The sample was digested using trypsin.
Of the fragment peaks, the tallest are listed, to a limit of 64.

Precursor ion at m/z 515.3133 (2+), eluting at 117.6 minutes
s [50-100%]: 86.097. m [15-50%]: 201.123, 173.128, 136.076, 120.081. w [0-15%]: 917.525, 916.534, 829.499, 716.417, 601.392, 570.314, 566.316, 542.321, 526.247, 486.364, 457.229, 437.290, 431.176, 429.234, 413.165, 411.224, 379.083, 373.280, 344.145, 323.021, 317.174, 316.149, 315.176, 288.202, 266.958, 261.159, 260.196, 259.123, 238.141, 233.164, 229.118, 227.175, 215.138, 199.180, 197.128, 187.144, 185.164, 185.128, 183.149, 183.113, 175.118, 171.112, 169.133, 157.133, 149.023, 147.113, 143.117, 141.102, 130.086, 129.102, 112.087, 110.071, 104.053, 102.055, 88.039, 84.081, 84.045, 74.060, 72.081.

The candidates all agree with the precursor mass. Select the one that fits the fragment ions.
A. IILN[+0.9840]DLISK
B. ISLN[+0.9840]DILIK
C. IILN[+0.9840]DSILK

B. Ion types: b and y; matched: 4 for A, 10 for B and 6 for C.

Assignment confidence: 99%
Labelled peaks:
ion	m/z
y1 +K	147.11
y2 +I	260.20
y3 +L	373.28
y4 +I	486.36
y5 +D	601.39
y6 +N[+0.9840]	716.42
y7 +L	829.50
y8 +S	916.53
b2 +IS	201.12
b4 +LN[+0.9840]	429.23
y1-H2O	129.10
y1-NH3	130.09
b2-H2O	183.11
b4-H2O	411.22
b5-H2O	526.25
a2	173.13
int. IL-CO	199.18
int. IL	227.18
int. LN[+0.9840]	229.12
int. SLN[+0.9840]	316.15
int. LN[+0.9840]D	344.15
int. SLN[+0.9840]D	431.18
int. LN[+0.9840]DI	457.23
immonium K-NH3	84.08
immonium L/I	86.10
immonium D	88.04